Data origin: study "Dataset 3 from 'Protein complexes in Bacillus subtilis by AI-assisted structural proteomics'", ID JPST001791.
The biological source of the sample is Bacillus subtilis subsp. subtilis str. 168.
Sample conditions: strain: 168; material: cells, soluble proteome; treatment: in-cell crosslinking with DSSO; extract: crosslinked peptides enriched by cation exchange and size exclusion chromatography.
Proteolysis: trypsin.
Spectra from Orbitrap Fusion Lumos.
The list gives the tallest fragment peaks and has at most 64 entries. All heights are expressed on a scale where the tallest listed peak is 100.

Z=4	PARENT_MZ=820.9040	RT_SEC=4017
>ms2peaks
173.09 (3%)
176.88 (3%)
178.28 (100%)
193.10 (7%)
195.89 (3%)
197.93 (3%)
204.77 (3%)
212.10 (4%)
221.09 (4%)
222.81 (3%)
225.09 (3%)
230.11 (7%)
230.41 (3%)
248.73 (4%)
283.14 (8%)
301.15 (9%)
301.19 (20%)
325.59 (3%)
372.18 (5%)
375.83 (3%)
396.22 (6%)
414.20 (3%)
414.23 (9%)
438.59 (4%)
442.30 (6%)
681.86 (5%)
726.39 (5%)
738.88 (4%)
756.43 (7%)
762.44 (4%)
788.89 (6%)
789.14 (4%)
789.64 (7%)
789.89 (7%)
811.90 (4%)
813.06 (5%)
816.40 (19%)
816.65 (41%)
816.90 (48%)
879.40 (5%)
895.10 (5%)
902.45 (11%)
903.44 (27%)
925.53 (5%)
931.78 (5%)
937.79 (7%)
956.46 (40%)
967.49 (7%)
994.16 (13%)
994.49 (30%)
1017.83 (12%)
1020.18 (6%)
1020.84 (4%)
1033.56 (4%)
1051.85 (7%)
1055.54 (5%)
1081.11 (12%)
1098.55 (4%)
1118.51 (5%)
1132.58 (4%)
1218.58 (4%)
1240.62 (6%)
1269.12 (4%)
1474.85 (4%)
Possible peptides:
1) GATALGQFVSLHENESYHVEYWPLELYK (90%)
Modifications: none | Chemical formula: C153H218N36O45 | Calculated mass: 3279.5877 Da | Error: -0.2 ppm | Backbone bonds with an ion: 9 of 27 | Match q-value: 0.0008 | Protein: Uncharacterized oxidoreductase YuxG (yuxG, P40747) | Protein positions: 388-415 | Species: Bacillus subtilis | Observed mass: 3279.587 Da
Annotation:
mz,ion
212.10,b3-H2O
230.11,b3
283.14,b4-H2O
301.15,b4
396.22,b5-H2O
414.23,b5
738.88,y11 2+
762.44,y6
788.89,y26 4+
789.14,y26 4+ M+1
811.90,y12-NH3 2+
816.40,precursor-H2O 4+
816.65,precursor-NH3 4+
816.90,precursor-NH3 4+ M+1
956.46,y23 3+
994.16,y24 3+
994.49,y24 3+ M+1
1017.83,y25 3+
1118.51,y17 2+
1218.58,y19 2+
1240.62,y9